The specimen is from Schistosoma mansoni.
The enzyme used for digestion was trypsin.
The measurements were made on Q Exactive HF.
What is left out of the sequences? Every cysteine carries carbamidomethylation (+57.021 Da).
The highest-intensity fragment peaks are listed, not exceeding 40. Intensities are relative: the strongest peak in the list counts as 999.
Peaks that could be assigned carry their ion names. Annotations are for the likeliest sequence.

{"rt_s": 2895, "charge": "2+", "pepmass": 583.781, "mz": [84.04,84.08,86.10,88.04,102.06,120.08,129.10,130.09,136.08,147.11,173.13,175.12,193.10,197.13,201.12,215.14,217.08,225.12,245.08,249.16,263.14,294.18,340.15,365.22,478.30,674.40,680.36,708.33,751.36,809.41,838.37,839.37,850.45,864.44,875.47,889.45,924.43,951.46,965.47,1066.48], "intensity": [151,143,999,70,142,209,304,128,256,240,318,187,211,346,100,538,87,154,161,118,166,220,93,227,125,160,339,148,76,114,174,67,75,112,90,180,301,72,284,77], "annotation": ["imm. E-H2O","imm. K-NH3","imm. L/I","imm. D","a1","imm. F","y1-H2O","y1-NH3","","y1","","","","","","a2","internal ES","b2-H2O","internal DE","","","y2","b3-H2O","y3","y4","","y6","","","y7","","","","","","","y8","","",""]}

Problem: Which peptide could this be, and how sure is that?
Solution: ELDESDIAFK 99%

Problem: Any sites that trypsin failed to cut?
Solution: No missed sites.